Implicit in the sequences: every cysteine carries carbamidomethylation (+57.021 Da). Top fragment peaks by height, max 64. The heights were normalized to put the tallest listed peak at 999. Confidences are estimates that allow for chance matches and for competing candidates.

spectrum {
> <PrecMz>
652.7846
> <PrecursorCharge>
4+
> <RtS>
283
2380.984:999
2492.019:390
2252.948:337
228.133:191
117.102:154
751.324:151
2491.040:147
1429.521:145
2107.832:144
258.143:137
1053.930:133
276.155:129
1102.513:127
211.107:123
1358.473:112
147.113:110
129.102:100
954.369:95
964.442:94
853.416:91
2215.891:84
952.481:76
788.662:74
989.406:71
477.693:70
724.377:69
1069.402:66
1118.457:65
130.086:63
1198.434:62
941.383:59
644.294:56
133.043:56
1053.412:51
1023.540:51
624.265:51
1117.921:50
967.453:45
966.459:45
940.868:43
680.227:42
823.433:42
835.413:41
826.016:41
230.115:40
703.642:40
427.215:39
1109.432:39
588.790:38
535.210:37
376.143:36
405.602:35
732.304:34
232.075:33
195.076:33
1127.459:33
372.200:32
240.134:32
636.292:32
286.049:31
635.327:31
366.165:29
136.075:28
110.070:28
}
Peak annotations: 147.11 y(1), 276.16 y(2), 954.37 y(7), 477.69 y(7)^2+, 1069.40 y(8), 535.21 y(8)^2+, 1198.43 y(9), 1358.47 y(10), 1429.52 y(11), 940.87 y(16)^2+, 732.30 y(19)^3+, 751.32 y(20)^3+, 2380.98 y(21), 228.13 b(2), 129.10 y(1)-H2O, 130.09 y(1)-NH3, 258.14 y(2)-H2O, 2491.04 y(22)-H2O, 2492.02 y(22)-NH3, 211.11 b(2)-NH3, 232.08 internal AC, 372.20 internal GSAR, 133.04 imm. C(cam)
Ranking:
  VQEGSARPPSAVACEDCSCRDEK (confidence 99%)
Modifications: only the fixed ones
Formula: C101H166N34O41S3
Theoretical neutral mass: 2607.1112 Da
Share of listed intensity explained: 56%
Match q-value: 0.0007
Measured neutral mass: 2607.109 Da

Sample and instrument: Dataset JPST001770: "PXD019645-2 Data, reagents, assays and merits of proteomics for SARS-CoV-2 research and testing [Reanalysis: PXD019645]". Enzyme: trypsin. MS used: Orbitrap Fusion Lumos.